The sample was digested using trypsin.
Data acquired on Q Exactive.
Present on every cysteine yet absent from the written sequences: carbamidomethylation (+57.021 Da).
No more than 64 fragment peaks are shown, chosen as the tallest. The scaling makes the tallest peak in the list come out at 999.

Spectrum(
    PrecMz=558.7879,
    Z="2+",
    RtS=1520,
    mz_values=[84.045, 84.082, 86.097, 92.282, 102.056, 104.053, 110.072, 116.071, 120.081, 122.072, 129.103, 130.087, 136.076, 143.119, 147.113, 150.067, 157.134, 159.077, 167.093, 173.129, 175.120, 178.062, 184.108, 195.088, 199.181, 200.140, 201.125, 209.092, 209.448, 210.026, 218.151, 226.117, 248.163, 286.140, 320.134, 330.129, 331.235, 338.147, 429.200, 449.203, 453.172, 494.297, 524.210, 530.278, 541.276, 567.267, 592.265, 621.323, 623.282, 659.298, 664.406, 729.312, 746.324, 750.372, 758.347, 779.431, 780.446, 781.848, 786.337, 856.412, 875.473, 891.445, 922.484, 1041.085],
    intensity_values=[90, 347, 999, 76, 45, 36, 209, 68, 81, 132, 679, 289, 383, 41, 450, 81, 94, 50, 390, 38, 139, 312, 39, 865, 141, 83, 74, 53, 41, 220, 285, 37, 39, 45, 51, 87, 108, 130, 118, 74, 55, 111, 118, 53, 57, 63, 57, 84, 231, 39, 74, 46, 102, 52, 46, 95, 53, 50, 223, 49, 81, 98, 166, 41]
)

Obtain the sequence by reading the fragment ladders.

Given a precursor m/z of 558.7879 and a charge of 2+, the neutral mass equals 1115.561 Da.

Beginning at water plus a proton (19.018), read the y ions from the C-terminus:
y1 147.113: +128.095 = K
y2 218.151: +71.038 = A
y3 331.235: +113.084 = L/I
y4 494.297: +163.062 = Y
y6 664.406: +170.109 = a gap that may be A + V, or G + L/I (this step gives no order)
y7 779.431: +115.025 = D
y8 922.484: +143.053 = E(+14.02)
Spacing between the final y ion and MH+: 194.08 = a gap that may be G + H (this step gives no order)

b ions in order from the N-terminus, measured from a proton (1.007):
b2 195.088: +194.081 = a gap that may be G + H (this step gives no order)
b3 338.147: +143.059 = E(+14.02)
b4 453.172: +115.025 = D
b5 524.210: +71.038 = A
b6 623.282: +99.072 = V
b7 786.337: +163.055 = Y
From the last b ion to the whole peptide (MH+, less water): 312.22 = tentatively R + R

Combined: [gap 194.081]E(me)DAVYLAK. These steps give only the mass of each gap. Any L could be I.

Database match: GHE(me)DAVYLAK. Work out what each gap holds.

GH weighs 194.080, for the gap of 194.081.
The whole peptide comes to 1115.561 Da, against 1115.561 measured.

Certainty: 90%
Ion assignments: 84.082 = Imm-K-17, 86.097 = Imm-L/I, 110.072 = Imm-H, 129.103 = y1-18, 130.087 = y1-17, 136.076 = Imm-Y, 147.113 = y1, 167.093 = a2, 195.088 = b2, 200.140 = y2-18, 201.125 = y2-17, 218.151 = y2, 286.140 = int(DAV), 320.134 = b3-18, 330.129 = int(E(me)DA), 331.235 = y3, 338.147 = b3, 429.200 = int(E(me)DAV), 449.203 = int(DAVY), 453.172 = b4, 494.297 = y4, 524.210 = b5, 530.278 = y9^2+, 623.282 = b6, 664.406 = y6, 758.347 = a7, 779.431 = y7, 786.337 = b7, 922.484 = y8